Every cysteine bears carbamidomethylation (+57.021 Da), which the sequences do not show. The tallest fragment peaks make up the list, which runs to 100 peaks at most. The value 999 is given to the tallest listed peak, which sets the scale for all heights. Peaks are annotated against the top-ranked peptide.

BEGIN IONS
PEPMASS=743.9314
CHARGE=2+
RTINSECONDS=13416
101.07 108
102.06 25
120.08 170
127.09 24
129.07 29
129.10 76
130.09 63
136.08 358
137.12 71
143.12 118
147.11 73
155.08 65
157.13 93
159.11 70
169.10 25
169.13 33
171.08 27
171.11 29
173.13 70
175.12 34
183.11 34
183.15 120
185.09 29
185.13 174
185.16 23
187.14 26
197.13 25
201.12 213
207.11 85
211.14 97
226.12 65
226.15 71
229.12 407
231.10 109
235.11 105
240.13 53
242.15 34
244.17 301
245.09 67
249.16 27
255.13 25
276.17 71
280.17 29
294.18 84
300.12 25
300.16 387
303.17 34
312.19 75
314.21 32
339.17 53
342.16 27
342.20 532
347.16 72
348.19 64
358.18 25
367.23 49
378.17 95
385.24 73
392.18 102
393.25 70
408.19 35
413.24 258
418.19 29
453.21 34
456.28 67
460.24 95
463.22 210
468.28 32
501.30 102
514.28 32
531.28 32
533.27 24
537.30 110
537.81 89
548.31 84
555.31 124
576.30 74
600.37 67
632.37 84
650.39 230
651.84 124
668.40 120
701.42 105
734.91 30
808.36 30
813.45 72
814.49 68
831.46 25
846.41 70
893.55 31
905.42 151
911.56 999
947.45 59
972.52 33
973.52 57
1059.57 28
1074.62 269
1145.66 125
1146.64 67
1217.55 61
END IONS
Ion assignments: 147.11 -> y1, 244.17 -> y2, 501.30 -> y5, 600.37 -> y6, 701.42 -> y7, 911.56 -> y9, 456.28 -> y9(2+), 1074.62 -> y10, 537.81 -> y10(2+), 1145.66 -> y11, 229.12 -> b2, 342.20 -> b3, 413.24 -> b4, 576.30 -> b5, 129.10 -> y1-18, 130.09 -> y1-17, 226.15 -> y2-18, 893.55 -> y9-18, 201.12 -> a2, 314.21 -> a3, 385.24 -> a4, 548.31 -> a5, 157.13 -> internal LA-28, 183.15 -> internal PL-28, 185.13 -> internal LA, 207.11 -> internal AY-28, 211.14 -> internal PL, 235.11 -> internal AY, 294.18 -> internal PLT-18, 300.16 -> internal DLA, 312.19 -> internal PLT, 348.19 -> internal LAY, 463.22 -> internal DLAY, 468.28 -> internal PLTVG, 555.31 -> internal PLTVGS, 136.08 -> immonium Y
Peptide: LDLAYPLTVGSIPK
ID confidence: high, 99%
Other contenders: nothing close
Mods: none
Matched intensity: 62%
Backbone bonds with an ion: 9 of 13
Organism: Homo sapiens
Observed mass: 1485.848 Da
Residues the ladder does not order: L1-D2, P6-L7, G10-I12

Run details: Origin (species): Homo sapiens. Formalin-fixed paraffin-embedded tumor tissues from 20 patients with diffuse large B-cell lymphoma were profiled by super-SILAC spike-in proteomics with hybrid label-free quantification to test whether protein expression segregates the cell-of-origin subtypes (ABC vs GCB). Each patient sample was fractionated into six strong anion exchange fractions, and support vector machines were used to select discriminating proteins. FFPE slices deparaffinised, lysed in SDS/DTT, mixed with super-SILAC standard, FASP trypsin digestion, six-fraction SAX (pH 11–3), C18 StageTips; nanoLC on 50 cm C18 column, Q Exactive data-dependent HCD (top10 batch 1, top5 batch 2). The peptides result from digestion with trypsin. Note that fragmentation was by HCD.